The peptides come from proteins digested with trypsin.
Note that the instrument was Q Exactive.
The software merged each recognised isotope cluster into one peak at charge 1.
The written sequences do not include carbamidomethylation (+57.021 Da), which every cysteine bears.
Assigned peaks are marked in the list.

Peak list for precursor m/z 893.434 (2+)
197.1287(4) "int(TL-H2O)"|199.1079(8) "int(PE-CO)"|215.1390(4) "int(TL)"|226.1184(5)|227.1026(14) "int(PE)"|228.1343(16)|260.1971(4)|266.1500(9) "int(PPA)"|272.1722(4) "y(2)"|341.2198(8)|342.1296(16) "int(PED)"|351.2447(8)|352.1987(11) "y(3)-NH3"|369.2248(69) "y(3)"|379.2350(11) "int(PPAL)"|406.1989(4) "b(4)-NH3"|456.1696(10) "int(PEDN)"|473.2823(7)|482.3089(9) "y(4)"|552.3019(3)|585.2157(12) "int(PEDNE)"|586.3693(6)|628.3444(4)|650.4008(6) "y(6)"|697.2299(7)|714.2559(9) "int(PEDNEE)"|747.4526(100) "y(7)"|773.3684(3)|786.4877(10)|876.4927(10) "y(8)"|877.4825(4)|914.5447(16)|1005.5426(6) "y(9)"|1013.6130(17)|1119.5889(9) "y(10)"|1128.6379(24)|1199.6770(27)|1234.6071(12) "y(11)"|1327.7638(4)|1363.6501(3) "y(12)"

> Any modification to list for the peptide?
Affirmative: cyclisation to pyroglutamate on the N-terminus.

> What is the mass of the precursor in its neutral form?
The neutral mass is 1784.853 Da, from (m/z − 1.00728) × 2.

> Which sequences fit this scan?
1. (pyro)-QTLPEDNEEPPALPPR, 0.99

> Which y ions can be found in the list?
y2, y3, y4, y6, y7, y8, y9, y10, y11 and y12.

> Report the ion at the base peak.
Ion y(7) is the peak at m/z 747.4526: the last 7 residues (PPALPPR), charge 1+.

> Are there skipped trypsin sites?
None.